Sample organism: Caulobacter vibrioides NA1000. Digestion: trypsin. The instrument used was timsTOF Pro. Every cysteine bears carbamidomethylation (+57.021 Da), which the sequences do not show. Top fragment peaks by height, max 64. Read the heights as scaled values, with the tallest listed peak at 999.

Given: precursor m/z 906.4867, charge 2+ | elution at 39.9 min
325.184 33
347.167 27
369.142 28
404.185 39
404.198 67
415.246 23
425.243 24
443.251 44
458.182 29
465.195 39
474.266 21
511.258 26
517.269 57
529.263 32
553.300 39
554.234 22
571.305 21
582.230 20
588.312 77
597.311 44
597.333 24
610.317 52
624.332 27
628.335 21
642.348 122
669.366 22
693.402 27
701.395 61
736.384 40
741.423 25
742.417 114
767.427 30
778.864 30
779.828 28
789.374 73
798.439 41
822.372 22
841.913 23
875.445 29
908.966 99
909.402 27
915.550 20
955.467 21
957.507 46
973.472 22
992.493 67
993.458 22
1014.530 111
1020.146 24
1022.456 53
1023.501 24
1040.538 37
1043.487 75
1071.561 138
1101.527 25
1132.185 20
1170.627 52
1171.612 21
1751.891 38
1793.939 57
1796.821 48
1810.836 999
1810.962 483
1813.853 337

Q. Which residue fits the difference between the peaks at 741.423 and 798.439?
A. Between the peaks lies a gap of 57.016, matching glycine (G), for which the residue mass is 57.021.

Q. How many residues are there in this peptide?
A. The peptide is 19 residues long.

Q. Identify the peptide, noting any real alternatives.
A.
1. LDLTQAVGGNAALAIGDGR, secure

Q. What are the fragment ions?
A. 347.17 [y3], 404.19 [y4], 425.24 [b4-H2O], 443.25 [b4], 517.27 [y5], 553.30 [b5-H2O], 571.31 [b5], 588.31 [y6], 624.33 [b6-H2O], 642.35 [b6], 701.40 [y7], 741.42 [b7], 798.44 [b8], 957.51 [y10], 1014.53 [y11], 1023.50 [b11-NH3], 1040.54 [b11], 1071.56 [y12], 1170.63 [y13]

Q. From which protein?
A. Flagellar hook-associated protein 1 (flaN, A0A0H3C503), residues 577 to 595.

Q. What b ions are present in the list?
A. b4, b5, b6, b7, b8 and b11.